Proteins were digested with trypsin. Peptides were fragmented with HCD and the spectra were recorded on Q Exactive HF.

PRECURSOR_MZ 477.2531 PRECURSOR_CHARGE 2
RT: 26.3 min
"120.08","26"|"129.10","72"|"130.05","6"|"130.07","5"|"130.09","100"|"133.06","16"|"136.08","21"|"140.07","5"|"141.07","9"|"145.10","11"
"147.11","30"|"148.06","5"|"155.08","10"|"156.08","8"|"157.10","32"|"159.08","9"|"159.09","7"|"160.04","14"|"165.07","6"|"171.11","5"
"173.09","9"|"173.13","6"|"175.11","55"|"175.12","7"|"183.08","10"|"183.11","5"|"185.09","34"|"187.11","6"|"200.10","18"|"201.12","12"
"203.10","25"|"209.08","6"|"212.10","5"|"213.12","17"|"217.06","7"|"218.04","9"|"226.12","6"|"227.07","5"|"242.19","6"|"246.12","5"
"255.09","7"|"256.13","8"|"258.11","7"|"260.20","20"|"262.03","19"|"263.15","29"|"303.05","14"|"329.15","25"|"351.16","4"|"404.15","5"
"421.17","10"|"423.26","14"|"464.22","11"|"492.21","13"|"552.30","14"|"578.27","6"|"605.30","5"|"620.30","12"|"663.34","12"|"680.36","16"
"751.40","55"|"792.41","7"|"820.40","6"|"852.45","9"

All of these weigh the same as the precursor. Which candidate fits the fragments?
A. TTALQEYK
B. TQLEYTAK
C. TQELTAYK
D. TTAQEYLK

Best fit: D

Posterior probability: 0.99
Peak labels: y1-H2O 129.10; y1-NH3 130.09; immonium Y 136.08; internal TA-CO 145.10; y1 147.11; internal TA-H2O 155.08; internal TA 173.09; a2 175.11; b2-H2O 185.09; internal AQ 200.10; b2 203.10; y2-H2O 242.19; b3-H2O 256.13; internal QE 258.11; y2 260.20; internal AQE 329.15; internal QEY 421.17; y3 423.26; internal AQEY 492.21; y4 552.30; y5-NH3 663.34; y5 680.36; y6 751.40; y7 852.45